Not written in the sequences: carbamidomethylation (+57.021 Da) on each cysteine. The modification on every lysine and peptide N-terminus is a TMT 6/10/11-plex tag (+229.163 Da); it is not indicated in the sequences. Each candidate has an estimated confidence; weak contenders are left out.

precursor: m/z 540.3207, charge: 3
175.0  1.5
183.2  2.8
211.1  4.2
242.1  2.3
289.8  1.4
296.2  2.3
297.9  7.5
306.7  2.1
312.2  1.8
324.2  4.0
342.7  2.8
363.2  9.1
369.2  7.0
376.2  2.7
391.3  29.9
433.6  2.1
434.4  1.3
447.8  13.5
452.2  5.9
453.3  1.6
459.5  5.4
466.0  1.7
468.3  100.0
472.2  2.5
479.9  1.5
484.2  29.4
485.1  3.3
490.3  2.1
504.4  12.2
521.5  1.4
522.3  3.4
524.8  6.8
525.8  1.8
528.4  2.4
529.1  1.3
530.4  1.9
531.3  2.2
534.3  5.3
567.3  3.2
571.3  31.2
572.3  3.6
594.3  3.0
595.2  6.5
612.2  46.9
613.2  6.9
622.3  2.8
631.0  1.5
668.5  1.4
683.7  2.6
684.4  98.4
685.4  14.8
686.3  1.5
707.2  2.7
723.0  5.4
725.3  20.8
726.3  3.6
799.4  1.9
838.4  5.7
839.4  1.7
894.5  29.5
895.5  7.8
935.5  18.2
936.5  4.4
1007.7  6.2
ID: ELVIPLIQN(+0.98)GHR (95%)
Mods: deamidation on N9; Molecular formula: C70[13C]4H124N19[15N]O20; Calculated monoisotopic mass: 1617.9405 Da; Precursor error: -0.2 ppm; From protein: G-patch domain and KOW motifs-containing protein (GPKOW, Q92917); Measured neutral mass: 1617.940 Da; Residues whose order the peaks leave open: E1-L2, G10-H11
Assigned peaks: 306.7 [y5++], 363.2 [y6++], 369.2 [y3], 391.3 [b5++], 447.8 [b6++], 468.3 [y8++], 472.2 [b2], 484.2 [y4], 485.1 [y4 13C], 504.4 [b7++], 524.8 [y9++], 571.3 [b3], 572.3 [b3 13C], 594.3 [y5-H2O], 595.2 [y5-NH3], 612.2 [y5], 613.2 [y5 13C], 684.4 [b4], 685.4 [b4 13C], 723.0 [b11++], 725.3 [y6], 726.3 [y6 13C], 838.4 [y7], 839.4 [y7 13C], 894.5 [b6], 895.5 [b6 13C], 935.5 [y8], 936.5 [y8 13C], 1007.7 [b7]

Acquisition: Derived from Homo sapiens. Conditions of this sample: run type: fraction series; strain: Jurkat; material: cells; health: T-cell acute lymphoblastic leukemia cell line; time: 4 hours; tmt channels: vehicle (DMSO) x3, ALV1 1 µM, ALV2 1 µM; fraction: 5. Proteolysis: trypsin. MS instrument: Orbitrap Fusion Lumos | fragmentation: CID. Fragment tolerance: 0.5 m/z.